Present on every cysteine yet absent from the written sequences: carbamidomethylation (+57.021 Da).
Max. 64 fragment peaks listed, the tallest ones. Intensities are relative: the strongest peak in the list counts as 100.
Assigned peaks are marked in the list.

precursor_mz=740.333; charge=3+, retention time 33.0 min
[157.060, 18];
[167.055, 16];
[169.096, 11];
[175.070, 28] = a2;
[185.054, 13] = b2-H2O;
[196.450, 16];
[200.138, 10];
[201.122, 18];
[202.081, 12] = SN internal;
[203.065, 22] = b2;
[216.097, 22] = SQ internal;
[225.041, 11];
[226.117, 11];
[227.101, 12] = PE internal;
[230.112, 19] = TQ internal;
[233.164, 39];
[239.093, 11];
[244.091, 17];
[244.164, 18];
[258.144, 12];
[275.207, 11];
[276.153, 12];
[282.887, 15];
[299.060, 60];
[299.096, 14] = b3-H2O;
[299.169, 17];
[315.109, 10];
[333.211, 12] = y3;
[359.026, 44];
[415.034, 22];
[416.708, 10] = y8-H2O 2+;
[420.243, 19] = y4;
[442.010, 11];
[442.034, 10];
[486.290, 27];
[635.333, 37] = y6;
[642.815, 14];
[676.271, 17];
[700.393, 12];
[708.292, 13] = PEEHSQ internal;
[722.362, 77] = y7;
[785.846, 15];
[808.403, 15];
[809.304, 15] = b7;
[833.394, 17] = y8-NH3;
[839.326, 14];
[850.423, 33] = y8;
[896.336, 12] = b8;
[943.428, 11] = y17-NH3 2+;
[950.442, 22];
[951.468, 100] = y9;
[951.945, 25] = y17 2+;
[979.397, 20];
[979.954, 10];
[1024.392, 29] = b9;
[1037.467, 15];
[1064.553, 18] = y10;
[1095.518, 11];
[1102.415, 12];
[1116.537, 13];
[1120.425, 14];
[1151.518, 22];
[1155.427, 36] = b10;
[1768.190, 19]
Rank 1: DSNPEEHSQMITQSSQSSVK
ID confidence: 99%
Elemental formula: C88H143N27O38S; Theoretical neutral mass: 2217.9808 Da; From protein: Replication timing regulatory factor 1 (rif1, A0A671Z0I9)
Further peaks fit a co-eluting peptide: SDQNSGDYEPIEK [z=2] - y2 276.15, y4 486.29, y8 950.44, y9 1037.47, y10 1151.52

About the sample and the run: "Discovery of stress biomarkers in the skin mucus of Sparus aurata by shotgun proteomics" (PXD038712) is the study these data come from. The sample was sourced from Sparus aurata. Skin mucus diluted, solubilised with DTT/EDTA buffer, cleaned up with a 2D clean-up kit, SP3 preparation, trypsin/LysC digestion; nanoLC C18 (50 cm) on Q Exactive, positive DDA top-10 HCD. Cleaved with trypsin. Which instrument? Q Exactive.